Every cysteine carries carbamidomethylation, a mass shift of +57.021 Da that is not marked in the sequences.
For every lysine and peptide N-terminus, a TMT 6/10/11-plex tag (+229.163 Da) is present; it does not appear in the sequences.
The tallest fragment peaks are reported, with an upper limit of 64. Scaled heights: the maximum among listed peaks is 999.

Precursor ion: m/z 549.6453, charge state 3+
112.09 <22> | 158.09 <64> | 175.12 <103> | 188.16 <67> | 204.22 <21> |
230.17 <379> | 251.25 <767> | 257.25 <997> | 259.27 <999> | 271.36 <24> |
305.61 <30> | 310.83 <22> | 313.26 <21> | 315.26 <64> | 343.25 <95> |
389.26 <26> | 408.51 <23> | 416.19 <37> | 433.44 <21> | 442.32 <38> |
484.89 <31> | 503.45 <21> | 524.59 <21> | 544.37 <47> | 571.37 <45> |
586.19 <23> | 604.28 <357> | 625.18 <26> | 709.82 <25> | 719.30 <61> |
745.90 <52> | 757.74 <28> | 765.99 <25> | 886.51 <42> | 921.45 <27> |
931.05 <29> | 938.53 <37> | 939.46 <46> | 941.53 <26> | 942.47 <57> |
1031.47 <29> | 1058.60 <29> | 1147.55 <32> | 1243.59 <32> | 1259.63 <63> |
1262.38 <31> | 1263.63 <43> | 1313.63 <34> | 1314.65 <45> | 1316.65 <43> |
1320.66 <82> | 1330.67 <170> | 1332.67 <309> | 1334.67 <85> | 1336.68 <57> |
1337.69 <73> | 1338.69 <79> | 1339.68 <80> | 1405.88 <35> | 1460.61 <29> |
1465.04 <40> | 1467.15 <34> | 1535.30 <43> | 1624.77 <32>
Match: LVEKDGNNSGR, probability 0.90
Elemental formula: C63[13C]8H121N19[15N]2O23 | Theoretical neutral mass: 1645.9153 Da | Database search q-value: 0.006 | Protein's organism: Mytilus galloprovincialis | Observed mass: 1645.914 Da | Residues the ladder does not order: G6-G10
Fragment assignments: Imm-R-NH3 = 112.09 | y1-NH3 = 158.09 | y1 = 175.12 | tag ion = 230.17 | a1 = 315.26 | b1 = 343.25 | y4-NH3 = 416.19 | b2 = 442.32 | b3 = 571.37 | y6 = 604.28 | y7 = 719.30

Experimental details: The biological source of the sample is Mytilus galloprovincialis. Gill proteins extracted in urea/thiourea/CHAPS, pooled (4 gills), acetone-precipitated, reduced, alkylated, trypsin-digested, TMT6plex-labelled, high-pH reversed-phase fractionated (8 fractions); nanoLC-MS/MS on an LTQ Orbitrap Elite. Sample conditions: run type: fraction series; material: gills; mixed conditions: control, solvent control (acetone) and TDCPP 10 µg/L at 7 and 28 days; extract: high pH reversed-phase peptide fraction; fraction: fraction 4. Digested with trypsin. MS instrument: LTQ Orbitrap Elite.